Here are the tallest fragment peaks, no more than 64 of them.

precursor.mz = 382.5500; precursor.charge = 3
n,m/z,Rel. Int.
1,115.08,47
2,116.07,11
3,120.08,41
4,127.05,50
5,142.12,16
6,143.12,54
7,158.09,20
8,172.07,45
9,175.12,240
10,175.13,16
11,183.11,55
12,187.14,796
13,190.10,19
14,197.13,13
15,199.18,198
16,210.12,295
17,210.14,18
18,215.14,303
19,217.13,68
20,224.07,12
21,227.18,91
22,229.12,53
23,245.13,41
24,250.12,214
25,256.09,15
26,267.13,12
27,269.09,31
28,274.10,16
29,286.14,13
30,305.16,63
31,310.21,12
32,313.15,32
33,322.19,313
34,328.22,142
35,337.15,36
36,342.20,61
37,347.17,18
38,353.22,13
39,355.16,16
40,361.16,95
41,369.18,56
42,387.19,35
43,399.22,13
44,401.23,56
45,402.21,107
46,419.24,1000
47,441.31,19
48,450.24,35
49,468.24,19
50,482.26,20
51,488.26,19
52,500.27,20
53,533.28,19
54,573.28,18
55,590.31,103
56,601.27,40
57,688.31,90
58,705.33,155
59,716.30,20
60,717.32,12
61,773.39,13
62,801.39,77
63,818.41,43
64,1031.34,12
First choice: TLLLDGNPFR
P(correct): 99%
Next best: nothing close
PTMs: none | Precursor error: +3.6 ppm | Intensity explained: 80% | Source protein: Leucine-rich repeat-containing protein 40 (LRRC40, Q9H9A6) | Location: 569-578
Fragment assignments:
419.24  y3
187.14  a2
322.19  y2
215.14  b2
210.12  y3++
175.12  y1
199.18  internal-LL-CO
705.33  y6
328.22  b3
402.21  y3-NH3
590.31  y5
227.18  internal-LL
688.31  y6-NH3
801.39  y7-NH3
217.13  internal-PF-CO
305.16  y2-NH3
342.20  internal-LLD
401.23  y3-H2O
229.12  internal-LD
172.07  internal-GN
818.41  y7
245.13  internal-PF
120.08  imm F
158.09  y1-NH3
533.28  y4
441.31  b4
573.28  y5-NH3
197.13  b2-H2O
286.14  internal-LDG
399.22  internal-LLDG
310.21  b3-H2O

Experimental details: Source species: Homo sapiens. Peptides were produced with trypsin as the protease. Which fragmentation method? HCD.